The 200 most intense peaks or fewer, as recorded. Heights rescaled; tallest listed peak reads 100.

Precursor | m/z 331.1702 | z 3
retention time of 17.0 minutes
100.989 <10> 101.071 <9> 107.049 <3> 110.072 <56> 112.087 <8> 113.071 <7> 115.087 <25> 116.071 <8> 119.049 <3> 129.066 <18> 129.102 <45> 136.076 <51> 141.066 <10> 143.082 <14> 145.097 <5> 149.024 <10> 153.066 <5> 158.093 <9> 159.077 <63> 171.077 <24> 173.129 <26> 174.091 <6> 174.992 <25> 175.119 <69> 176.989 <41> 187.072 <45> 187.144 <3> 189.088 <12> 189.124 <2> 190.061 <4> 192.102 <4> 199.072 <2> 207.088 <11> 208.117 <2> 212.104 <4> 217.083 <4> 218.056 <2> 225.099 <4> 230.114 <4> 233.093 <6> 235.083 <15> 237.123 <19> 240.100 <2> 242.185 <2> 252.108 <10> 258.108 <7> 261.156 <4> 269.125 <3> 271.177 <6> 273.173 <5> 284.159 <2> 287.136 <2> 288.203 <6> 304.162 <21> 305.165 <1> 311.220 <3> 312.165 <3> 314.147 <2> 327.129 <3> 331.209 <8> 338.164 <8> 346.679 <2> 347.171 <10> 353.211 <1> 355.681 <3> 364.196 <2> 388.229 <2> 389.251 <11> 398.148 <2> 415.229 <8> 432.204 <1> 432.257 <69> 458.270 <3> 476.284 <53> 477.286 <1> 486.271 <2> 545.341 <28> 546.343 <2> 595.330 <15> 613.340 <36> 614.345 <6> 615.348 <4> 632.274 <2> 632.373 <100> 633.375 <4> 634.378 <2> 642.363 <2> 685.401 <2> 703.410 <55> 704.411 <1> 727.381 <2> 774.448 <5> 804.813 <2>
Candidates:
1. TYNHSTLR: 0.99
Molecular formula: C42H66N14O14
Precursor error: +0.5 ppm
Explained intensity: 29%
Bonds covered: 6 of 7
From protein: NYN domain-containing protein (FUT82_03675, A0A0B7GZI4)
Residues: 197-204
Observed mass: 990.489 Da
Stretches of unproven order: T1-Y2
Peak identities: 110.072 = imm H, 112.087 = imm R-NH3, 136.076 = imm Y, 158.093 = y1-NH3, 175.119 = y1, 237.123 = a2, 271.177 = y2-NH3, 288.203 = y2, 355.681 = y6-NH3²⁺, 364.196 = y6²⁺, 389.251 = y3, 458.270 = y4-H2O, 476.284 = y4, 477.286 = y4+i, 595.330 = y5-H2O, 613.340 = y5, 614.345 = y5+i, 615.348 = y5+2i, 727.381 = y6
Probably co-isolated: TDAASLKER [z=3] - 217.083 = b2, 304.162 = y2, 432.257 = y3, 545.341 = y4, 632.373 = y5, 703.410 = y6, 774.448 = y7

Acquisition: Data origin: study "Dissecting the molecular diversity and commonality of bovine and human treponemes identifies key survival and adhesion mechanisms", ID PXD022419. The proteins underwent trypsin digestion. Acquired on Q Exactive.